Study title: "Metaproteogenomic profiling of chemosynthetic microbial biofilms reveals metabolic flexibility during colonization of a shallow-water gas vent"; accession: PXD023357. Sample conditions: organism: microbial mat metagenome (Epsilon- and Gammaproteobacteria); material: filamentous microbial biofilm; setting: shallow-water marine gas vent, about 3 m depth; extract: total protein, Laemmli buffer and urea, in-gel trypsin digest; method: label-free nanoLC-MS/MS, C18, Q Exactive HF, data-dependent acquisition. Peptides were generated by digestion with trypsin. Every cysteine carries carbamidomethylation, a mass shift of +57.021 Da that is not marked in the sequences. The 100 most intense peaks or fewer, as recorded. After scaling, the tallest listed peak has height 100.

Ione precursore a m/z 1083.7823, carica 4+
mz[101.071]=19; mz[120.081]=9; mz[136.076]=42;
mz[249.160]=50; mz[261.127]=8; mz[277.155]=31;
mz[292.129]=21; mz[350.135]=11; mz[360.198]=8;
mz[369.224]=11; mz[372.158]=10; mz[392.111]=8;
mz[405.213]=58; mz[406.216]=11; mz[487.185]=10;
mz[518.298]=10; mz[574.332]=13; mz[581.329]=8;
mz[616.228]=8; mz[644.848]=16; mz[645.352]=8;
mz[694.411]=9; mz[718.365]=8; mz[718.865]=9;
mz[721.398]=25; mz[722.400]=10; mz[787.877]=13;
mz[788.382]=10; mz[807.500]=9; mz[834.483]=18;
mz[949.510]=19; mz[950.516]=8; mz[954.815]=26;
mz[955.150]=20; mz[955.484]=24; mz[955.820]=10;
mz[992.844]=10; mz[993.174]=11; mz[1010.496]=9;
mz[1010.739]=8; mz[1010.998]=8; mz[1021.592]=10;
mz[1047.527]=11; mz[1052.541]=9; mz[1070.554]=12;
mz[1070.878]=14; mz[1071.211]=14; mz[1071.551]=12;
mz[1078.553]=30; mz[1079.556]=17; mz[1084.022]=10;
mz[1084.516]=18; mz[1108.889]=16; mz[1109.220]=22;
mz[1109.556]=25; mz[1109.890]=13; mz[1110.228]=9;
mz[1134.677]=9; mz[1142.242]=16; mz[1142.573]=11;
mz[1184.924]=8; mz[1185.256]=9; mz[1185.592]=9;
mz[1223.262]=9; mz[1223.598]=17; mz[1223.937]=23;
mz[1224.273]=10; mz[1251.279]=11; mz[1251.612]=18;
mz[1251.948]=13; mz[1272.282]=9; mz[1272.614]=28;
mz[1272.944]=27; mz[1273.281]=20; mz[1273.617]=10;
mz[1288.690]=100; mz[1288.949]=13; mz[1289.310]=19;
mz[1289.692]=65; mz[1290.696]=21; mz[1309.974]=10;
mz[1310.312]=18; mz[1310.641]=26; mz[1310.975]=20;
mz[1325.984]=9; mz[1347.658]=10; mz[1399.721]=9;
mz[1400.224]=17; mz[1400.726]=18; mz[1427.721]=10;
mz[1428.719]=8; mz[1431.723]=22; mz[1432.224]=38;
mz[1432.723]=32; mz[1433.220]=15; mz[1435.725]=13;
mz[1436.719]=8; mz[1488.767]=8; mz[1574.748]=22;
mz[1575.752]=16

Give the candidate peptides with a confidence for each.
* IYELM(ox)NAVDEYIPEPVRETDKDFLM(ox)PIEDIFTIQGR (99%)

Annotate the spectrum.
  1288.690 y11
  1289.692 y11+i
  249.160 a2
  136.076 imm(Y)
  1432.224 y24(2+)+i
  1432.723 y24(2+)+2i
  277.155 b2
  1078.553 y9
  954.815 y24(3+)
  721.398 y6
  955.484 y24(3+)+2i
  1431.723 y24(2+)
  1290.696 y11+2i
  955.150 y24(3+)+i
  101.071 imm(Q)
  949.510 y8
  834.483 y7
  1400.726 y24-64(2+)+2i
  1079.556 y9+i
  1400.224 y24-64(2+)+i
  644.848 y11(2+)
  1433.220 y24(2+)+3i
  1435.725 y12
  574.332 y5
  722.400 y6+i
  955.820 y24(3+)+3i
  1399.721 y24-64(2+)
  718.865 y12(2+)+i
  1185.256 y30(3+)+i
  120.081 imm(F)
  1185.592 y30(3+)+2i
  261.127 int LM(ox)
  950.516 y8+i
  645.352 y11(2+)+i
  718.365 y12(2+)
  360.198 y3
  1436.719 y12+i
  1184.924 y30(3+)

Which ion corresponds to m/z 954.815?
m/z 954.815 is y24(3+): the last 24 residues (PEPVRETDKDFLMPIEDIFTIQGR), charge 3+.

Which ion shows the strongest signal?
That peak, m/z 1288.690, is y11: the last 11 residues (PIEDIFTIQGR), charge 1+.

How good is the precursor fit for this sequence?
A theoretical m/z of 1083.7827 puts the error at -0.4 ppm.